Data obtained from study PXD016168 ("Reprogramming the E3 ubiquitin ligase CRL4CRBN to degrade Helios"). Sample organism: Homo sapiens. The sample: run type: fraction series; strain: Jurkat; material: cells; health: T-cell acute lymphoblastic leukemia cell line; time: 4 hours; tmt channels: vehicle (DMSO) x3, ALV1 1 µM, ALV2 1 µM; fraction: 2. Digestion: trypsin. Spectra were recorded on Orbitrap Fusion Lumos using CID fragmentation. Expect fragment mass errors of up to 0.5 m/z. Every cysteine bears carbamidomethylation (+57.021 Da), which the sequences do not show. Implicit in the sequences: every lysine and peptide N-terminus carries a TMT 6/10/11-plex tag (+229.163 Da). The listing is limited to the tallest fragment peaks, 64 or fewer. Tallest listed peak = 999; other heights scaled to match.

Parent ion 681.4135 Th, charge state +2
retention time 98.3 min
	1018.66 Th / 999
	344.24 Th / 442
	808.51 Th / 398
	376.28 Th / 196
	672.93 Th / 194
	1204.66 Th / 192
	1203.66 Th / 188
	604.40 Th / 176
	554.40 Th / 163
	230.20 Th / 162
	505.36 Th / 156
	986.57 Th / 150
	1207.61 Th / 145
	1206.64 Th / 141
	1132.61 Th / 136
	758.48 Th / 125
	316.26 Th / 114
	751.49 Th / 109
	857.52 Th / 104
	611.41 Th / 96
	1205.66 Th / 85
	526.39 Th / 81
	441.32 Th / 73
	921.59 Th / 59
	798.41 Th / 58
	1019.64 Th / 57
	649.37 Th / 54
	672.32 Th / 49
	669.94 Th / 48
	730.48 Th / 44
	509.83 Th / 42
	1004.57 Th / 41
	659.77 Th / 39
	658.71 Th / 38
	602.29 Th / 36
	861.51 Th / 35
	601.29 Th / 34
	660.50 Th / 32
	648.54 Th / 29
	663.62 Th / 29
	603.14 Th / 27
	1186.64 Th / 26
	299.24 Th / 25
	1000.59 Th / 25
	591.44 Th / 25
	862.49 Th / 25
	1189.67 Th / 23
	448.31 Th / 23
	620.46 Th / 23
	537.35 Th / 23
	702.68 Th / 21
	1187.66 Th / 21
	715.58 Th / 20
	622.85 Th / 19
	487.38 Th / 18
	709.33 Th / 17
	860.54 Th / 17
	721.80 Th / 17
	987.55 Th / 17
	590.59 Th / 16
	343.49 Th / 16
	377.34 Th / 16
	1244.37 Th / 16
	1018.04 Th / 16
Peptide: NPIGFVEK - 99%
PTMs: only the fixed ones
Molecular formula: C58[13C]8H106N12[15N]2O16
Error: +0.3 ppm
Matched intensity: 63%
Bonds covered: 7 of 7
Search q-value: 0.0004
Taxon: Homo sapiens
Neutral mass: 1360.812 Da
Peak labels:
m/z 316.26: a1
m/z 344.24: b1
m/z 376.28: y1
m/z 377.34: y1 13C
m/z 441.32: b2
m/z 487.38: y2-18
m/z 505.36: y2
m/z 509.83: y7^2
m/z 526.39: a3
m/z 537.35: b3-17
m/z 554.40: b3
m/z 604.40: y3
m/z 611.41: b4
m/z 730.48: a5
m/z 751.49: y4
m/z 758.48: b5
m/z 808.51: y5
m/z 857.52: b6
m/z 921.59: y6
m/z 986.57: b7
m/z 987.55: b7 13C
m/z 1000.59: y7-18
m/z 1018.66: y7
m/z 1019.64: y7 13C